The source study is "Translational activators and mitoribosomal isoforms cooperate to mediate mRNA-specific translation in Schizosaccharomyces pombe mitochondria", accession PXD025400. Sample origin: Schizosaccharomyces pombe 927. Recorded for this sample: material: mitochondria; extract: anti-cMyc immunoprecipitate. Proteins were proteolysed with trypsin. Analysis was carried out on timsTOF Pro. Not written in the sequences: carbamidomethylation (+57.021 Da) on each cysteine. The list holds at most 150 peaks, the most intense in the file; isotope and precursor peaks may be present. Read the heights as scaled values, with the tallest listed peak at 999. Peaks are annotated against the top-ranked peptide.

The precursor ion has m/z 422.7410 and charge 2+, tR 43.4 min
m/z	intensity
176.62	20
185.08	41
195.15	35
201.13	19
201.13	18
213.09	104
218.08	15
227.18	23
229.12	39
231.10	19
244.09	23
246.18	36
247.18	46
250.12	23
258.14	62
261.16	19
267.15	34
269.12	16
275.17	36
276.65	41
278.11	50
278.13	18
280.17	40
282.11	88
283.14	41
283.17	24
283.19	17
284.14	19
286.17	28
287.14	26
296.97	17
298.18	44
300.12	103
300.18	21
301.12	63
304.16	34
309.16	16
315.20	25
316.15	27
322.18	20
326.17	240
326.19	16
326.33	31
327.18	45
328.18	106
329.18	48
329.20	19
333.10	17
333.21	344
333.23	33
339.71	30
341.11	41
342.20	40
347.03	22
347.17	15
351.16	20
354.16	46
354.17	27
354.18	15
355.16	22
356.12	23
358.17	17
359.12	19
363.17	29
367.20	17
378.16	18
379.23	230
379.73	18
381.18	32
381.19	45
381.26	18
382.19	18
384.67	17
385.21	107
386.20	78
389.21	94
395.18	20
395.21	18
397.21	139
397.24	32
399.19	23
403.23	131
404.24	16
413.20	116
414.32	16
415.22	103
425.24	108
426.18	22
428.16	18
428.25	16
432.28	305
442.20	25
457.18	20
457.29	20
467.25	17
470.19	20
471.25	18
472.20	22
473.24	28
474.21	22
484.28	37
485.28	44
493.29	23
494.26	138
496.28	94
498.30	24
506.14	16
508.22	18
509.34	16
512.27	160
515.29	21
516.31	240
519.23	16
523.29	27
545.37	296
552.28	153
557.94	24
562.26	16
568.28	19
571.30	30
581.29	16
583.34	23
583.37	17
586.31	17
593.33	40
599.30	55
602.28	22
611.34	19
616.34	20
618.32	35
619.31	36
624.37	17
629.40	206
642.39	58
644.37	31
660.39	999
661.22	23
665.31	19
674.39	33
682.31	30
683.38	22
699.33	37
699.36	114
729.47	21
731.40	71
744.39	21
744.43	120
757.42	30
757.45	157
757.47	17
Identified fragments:
| m/z | ion |
|---|---|
| 660.39 | y6 |
| 333.21 | y3 |
| 432.28 | y4 |
| 545.37 | y5 |
| 326.17 | internal PDI |
| 379.23 | y7^2 |
| 512.27 | b5 |
| 757.45 | y7 |
| 494.26 | b5-H2O |
| 413.20 | b4 |
| 425.24 | internal PDIV |
| 328.18 | internal DIV |
| 213.09 | internal PD |
| 300.12 | b3 |
| 415.22 | internal DIVS |
| 282.11 | b3-H2O |
| 642.39 | y6-H2O |
| 599.30 | b6 |
| 229.12 | internal DI |
| 484.28 | a5 |
| 246.18 | y2 |
| 315.20 | y3-H2O |
| 322.18 | y6-NH3^2 |
| 201.13 | internal DI-CO |
| 379.73 | y7^2 iso1 |
| 581.29 | b6-H2O |
Peptide: SPDIVSVK
Estimated probability: 0.99
Modified residues: none | Calculated monoisotopic mass: 843.4702 Da | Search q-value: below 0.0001 | Organism: Schizosaccharomyces pombe | Neutral mass: 843.467 Da | Stretches of unproven order: V7-K8